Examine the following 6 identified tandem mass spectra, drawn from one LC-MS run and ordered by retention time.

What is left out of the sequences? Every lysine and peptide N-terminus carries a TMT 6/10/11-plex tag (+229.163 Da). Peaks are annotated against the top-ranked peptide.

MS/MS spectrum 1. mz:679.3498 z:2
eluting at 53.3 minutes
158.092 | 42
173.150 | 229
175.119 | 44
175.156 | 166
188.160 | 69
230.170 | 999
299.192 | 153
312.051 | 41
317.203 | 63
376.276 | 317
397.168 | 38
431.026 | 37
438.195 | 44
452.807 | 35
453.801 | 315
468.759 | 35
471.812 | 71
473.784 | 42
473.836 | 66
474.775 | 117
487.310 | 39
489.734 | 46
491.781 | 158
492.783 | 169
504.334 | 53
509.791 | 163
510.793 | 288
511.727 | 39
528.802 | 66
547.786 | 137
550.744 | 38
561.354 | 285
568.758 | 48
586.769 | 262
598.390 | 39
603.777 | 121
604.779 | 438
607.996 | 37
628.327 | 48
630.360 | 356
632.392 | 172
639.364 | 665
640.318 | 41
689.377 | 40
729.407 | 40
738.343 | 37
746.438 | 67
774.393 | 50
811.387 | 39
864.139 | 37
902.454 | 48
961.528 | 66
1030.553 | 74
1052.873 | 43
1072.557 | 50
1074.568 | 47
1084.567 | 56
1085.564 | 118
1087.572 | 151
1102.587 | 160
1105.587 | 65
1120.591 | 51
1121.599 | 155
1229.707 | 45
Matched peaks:
y1 +K	376.276
y2 +Q	504.334
y3 +G	561.354
y4 +A	632.392
y5 +N	746.438
y7 +SQ	961.528
b1 +S[Phospho]	397.168
y2-NH3	487.310
y5-NH3	729.407
b4-H3PO4	628.327
p-H3PO4^2+	630.360
tag ion	230.170
Suggested sequence: S[Phospho]SQNAGQK, probability 98%
Mass error: +3.4 ppm; Bonds covered: 6 of 7; Order not fixed by the main ion series: S2-Q3

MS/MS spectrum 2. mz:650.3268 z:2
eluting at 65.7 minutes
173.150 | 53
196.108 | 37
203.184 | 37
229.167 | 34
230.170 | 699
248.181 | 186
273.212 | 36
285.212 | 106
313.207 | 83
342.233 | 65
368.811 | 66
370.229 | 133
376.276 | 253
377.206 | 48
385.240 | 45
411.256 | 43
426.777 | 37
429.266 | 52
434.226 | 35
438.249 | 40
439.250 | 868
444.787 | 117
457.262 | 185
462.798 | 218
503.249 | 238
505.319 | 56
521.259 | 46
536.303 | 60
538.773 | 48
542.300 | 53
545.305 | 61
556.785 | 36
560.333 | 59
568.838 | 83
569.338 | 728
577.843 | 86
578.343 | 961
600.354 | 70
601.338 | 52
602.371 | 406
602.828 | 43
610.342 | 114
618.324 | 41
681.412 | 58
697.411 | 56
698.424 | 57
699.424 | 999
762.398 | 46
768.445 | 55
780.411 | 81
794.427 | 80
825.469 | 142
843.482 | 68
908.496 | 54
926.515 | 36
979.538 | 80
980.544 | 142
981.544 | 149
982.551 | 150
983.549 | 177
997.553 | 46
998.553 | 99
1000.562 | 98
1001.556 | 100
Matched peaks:
y1 +K	376.276
y2 +E	505.319
y3 +P	602.371
y4 +P	699.424
b1 +M[Oxidation]	377.206
b2 +G	434.226
y4-H2O	681.412
y5-H3PO4	768.445
y6-H3PO4	825.469
b2-CH4SO	370.229
b3-H3PO4	503.249
p-H3PO4^2+	601.338
p-CH4SO^2+	618.324
tag ion	230.170
Suggested sequence: M[Oxidation]GS[Phospho]PPEK, probability 99%
Mass error: +3.3 ppm; Bonds covered: 6 of 6; Order not fixed by the main ion series: none

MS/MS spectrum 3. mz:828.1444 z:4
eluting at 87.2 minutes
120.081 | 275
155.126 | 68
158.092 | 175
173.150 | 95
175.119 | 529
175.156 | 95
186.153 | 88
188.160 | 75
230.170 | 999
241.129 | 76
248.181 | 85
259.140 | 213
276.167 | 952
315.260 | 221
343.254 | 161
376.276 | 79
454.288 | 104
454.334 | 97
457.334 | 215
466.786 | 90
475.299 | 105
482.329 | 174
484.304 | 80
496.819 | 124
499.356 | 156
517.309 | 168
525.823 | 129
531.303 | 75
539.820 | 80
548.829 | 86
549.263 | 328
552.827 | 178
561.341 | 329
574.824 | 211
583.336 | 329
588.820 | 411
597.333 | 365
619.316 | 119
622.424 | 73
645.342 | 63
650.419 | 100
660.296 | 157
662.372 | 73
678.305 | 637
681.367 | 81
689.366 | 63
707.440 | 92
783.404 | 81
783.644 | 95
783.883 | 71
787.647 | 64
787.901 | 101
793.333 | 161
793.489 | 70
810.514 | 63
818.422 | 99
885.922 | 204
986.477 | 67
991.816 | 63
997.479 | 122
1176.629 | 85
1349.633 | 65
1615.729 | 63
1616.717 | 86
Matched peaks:
y1 +R	175.119
y2 +T	276.167
y5 +SGE	549.263
y6 +E	678.305
y7 +D	793.333
y9^2+ +SK	619.316
y12^2+ +AEE	783.883
y14^2+ +FG	885.922
b1 +I	343.254
b2 +R	499.356
y1-NH3	158.092
y2-NH3	259.140
y6-H2O	660.296
y10-NH3	1349.633
b2-NH3	482.329
b4-NH3	650.419
b5-NH3	707.440
b6-H3PO4	793.489
b7-H3PO4^2+	475.299
b8-H3PO4^2+	539.820
b9-H3PO4^2+	597.333
a1	315.260
internal ESKD	689.366
imm. F	120.081
tag ion	230.170
Suggested sequence: IRPAGS[Phospho]REDM[Oxidation]TFGAEESKDESGETR, probability 95%
Mass error: +3.0 ppm; Bonds covered: 10 of 24; Order not fixed by the main ion series: P3-T11, F12-G13, A14-E16, S17-K18, S21-E23

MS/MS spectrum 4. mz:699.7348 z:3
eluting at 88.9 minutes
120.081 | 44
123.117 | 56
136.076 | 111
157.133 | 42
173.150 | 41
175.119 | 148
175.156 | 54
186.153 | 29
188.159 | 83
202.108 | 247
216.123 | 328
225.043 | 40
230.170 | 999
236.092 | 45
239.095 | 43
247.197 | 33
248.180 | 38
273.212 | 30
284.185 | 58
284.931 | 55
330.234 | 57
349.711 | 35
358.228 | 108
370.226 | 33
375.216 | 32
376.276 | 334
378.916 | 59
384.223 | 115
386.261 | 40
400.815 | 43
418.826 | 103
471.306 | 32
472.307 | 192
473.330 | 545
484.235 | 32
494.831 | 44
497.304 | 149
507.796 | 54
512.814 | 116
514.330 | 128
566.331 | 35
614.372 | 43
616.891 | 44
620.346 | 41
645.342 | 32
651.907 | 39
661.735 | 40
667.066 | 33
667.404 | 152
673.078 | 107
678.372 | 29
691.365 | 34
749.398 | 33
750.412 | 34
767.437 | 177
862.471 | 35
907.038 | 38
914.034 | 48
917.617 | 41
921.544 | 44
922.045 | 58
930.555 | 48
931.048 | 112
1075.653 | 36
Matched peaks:
y1 +K	376.276
y2 +P	473.330
y4 +SK	917.617
y5^2+ +A	494.831
y7^2+ +PF	616.891
b1 +Q	358.228
b2 +R	514.330
b4^2+ +PS	349.711
b2-NH3	497.304
b5-H3PO4	767.437
b5-H3PO4^2+	384.223
a1	330.234
imm. F	120.081
tag ion	230.170
Suggested sequence: QRPSS[Phospho]PFASKPK, probability 95%
Mass error: +3.5 ppm; Bonds covered: 8 of 11; Order not fixed by the main ion series: P3-S4, P6-F7, S9-K10

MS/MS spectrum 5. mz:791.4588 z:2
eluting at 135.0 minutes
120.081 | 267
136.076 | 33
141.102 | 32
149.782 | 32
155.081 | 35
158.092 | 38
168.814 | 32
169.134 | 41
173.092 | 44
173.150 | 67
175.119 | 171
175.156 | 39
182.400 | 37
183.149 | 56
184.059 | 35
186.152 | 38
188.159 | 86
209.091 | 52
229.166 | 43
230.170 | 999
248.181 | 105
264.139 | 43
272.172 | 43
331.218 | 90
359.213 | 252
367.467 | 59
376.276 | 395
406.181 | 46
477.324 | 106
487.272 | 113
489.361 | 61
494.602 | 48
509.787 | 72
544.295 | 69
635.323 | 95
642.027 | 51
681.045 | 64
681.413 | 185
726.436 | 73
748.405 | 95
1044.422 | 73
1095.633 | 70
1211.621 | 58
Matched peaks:
y1 +K	376.276
y2 +T	477.324
y4 +GF	681.413
y8	1095.633
b1 +E	359.213
b2 +Q	487.272
b3 +G	544.295
a1	331.218
imm. F	120.081
tag ion	230.170
Suggested sequence: EQGPLFGFTK, probability 99%
Mass error: +3.9 ppm; Bonds covered: 6 of 9; Order not fixed by the main ion series: P4-F6, G7-F8

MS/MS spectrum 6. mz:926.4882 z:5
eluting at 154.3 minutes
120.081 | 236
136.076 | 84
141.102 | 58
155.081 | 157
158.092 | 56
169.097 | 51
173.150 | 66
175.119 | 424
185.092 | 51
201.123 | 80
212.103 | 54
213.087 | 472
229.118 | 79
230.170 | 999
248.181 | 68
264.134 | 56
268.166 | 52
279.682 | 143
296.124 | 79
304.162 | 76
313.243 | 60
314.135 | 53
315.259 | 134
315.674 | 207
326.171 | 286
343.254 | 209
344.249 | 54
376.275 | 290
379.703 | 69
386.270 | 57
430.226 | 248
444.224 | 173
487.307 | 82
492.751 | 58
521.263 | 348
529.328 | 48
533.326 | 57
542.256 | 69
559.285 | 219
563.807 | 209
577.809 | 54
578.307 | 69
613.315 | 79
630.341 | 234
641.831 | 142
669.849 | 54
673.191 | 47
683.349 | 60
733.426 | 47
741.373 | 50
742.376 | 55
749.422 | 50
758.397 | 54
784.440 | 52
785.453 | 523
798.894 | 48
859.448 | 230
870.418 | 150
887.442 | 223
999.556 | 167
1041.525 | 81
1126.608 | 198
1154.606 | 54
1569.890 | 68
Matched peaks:
y1 +R	175.119
y2 +E	304.162
y5 +PAS	559.285
y7 +LL	785.453
y9 +VD	999.556
b1 +R	386.270
b3 +ED	630.341
b3^2+	315.674
b4 +Q	758.397
b4^2+	379.703
b5 +E	887.442
b5^2+	444.224
b6^2+ +P	492.751
b7 +G	1041.525
b7^2+	521.263
b8 +L	1154.606
b8^2+	577.809
b9^2+ +Q	641.831
y1-NH3	158.092
y5-NH3	542.256
b3-NH3	613.315
b4-NH3	741.373
b5-NH3	870.418
b10-H3PO4^2+	683.349
a5	859.448
a8	1126.608
internal PA-CO	141.102
internal PG	155.081
internal PA	169.097
internal PD-CO	185.092
internal LS	201.123
internal PD	213.087
internal DL	229.118
internal PGL	268.166
internal PDL	326.171
internal EK	487.307
internal PKDVD	784.440
tag ion	230.170
b8^2+ M+1	578.307
Suggested sequence: REDQEPGLQT[Phospho]PDLILSEVEDEKPKDVDLLPASER, probability 85%
Mass error: +3.6 ppm; Bonds covered: 13 of 33; Order not fixed by the main ion series: E2-D3, T10-D25, V26-D27, P30-S32

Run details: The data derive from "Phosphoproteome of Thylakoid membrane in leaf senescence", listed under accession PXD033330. Sample organism: Arabidopsis thaliana. Sample details: material: leaf thylakoid membrane; extract: phosphopeptides (Fe3+-NTA IMAC enrichment); fraction: 03. Proteolytic enzyme: trypsin. The peptides were measured on Q Exactive.